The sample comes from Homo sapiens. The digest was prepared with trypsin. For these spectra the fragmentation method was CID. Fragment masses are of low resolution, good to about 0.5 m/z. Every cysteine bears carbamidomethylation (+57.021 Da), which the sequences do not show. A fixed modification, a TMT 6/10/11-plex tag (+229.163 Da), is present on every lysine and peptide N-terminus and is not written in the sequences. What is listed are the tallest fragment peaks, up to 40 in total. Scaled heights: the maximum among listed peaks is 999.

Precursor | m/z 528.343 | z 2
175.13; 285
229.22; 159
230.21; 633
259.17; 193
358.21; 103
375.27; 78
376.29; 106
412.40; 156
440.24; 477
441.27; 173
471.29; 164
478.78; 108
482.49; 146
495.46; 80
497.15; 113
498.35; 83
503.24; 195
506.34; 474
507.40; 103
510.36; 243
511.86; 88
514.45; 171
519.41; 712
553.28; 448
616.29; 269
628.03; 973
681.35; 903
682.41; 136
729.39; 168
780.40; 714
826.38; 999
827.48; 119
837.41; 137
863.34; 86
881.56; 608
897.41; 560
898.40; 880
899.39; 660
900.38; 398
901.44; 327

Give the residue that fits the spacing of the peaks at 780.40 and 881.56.
Observed 101.16, residue mass 101.05, matched to threonine (T).

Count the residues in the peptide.
A total of 7 residues.

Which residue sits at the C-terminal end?
R, arginine.

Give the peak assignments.
mz,ion
175.13,y(1)
375.27,y(3)
503.24,y(4)
616.29,y(5)
729.39,y(6)
440.24,b(2)
553.28,b(3)
681.35,b(4)
780.40,b(5)
881.56,b(6)
259.17,y(2)-NH3
358.21,y(3)-NH3
519.41,parent-H2O(2+)
441.27,b(2)+i
682.41,b(4)+i

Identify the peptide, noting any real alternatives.
PLLQVTR
Match probability: 99%

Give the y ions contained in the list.
y1, y3, y4, y5 and y6.

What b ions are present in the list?
b2, b3, b4, b5 and b6.

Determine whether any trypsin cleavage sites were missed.
None were missed.

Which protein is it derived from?
Myosin-10 (MYH10, P35580), residues 843 to 849; the same sequence is also encoded elsewhere (other genes: 2).